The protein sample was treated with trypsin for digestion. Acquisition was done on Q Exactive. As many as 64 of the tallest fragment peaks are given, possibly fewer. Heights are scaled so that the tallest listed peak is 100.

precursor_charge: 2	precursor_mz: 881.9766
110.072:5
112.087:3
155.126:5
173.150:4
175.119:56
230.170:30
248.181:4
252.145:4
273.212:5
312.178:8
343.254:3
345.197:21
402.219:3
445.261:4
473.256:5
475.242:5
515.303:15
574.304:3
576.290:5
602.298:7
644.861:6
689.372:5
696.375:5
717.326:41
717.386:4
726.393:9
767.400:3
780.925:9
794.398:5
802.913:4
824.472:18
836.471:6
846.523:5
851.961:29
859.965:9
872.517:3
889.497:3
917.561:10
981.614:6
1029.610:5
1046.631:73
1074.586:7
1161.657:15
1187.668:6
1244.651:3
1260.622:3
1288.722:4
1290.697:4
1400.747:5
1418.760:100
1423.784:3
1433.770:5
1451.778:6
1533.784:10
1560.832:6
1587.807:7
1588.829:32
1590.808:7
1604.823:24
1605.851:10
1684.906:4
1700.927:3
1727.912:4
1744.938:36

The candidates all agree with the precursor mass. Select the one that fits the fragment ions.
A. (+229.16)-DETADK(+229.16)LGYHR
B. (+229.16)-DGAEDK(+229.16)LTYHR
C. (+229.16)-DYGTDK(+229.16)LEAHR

Best fit: B
For the b and y ions, the match counts are 10 for A, 21 for B and 7 for C.

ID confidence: firm
Identified fragments: 1418.760: y10, 1046.631: y6, 175.119: y1, 717.326: b5, 1588.829: b10, 230.170: tag ion, 345.197: b1, 1161.657: y7, 515.303: y6-17^2+, 726.393: b9^2+, 312.178: y2, 602.298: b4, 1074.586: b6, 1451.778: b9, 1187.668: b7, 644.861: b8^2+, 110.072: immonium H, 689.372: y5, 1029.610: y6-17, 576.290: y4, 475.242: y3, 1433.770: b9-18, 473.256: b3, 1400.747: y10-18, 1290.697: y8, 1288.722: b8, 445.261: a3, 717.386: b9-18^2+, 402.219: b2, 1423.784: a9, 574.304: a4, 112.087: immonium R-17